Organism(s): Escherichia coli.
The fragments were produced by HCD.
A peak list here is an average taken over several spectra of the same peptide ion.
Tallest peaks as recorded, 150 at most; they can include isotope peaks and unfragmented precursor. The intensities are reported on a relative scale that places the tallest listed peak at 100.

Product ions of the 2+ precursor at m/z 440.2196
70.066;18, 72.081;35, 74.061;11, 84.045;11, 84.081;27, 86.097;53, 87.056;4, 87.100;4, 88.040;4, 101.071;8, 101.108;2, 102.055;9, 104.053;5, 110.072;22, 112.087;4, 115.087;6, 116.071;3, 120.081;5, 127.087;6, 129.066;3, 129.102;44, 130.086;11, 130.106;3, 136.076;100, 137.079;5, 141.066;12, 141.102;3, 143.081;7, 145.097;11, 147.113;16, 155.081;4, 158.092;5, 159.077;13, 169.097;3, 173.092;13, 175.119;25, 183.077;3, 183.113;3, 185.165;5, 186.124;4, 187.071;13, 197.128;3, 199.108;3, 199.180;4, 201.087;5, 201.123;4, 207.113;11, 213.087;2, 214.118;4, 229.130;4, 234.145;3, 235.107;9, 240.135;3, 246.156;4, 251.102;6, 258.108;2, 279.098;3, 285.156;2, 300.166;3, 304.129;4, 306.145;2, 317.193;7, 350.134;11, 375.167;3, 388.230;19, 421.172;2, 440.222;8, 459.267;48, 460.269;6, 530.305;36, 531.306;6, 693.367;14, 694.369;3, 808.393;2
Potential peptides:
* ADYAAAAAR: 0.99
Modified residues: none
Chemical formula: C37H58N12O13
Cleavages seen: 8 of 8
Source protein: Quinone oxidoreductase 2 (qorB, P39315)
Taxon: Escherichia coli
Peaks accounted for: 175.119 = y1; 246.156 = y2; 317.193 = y3; 388.230 = y4; 459.267 = y5; 530.305 = y6; 693.367 = y7; 808.393 = y8; 187.071 = b2; 350.134 = b3; 421.172 = b4; 158.092 = y1-NH3; 229.130 = y2-NH3; 300.166 = y3-NH3; 159.077 = a2; 440.222 = precursor++; 115.087 = int. AA-CO; 143.081 = int. AA; 207.113 = int. YA-CO; 214.118 = int. AAA; 235.107 = int. YA; 251.102 = int. DY-CO; 279.098 = int. DY; 285.156 = int. AAAA; 306.145 = int. YAA; 88.040 = imm D; 112.087 = imm R-NH3; 136.076 = imm Y; 137.079 = imm Y M+1; 460.269 = y5 M+1; 531.306 = y6 M+1; 694.369 = y7 M+1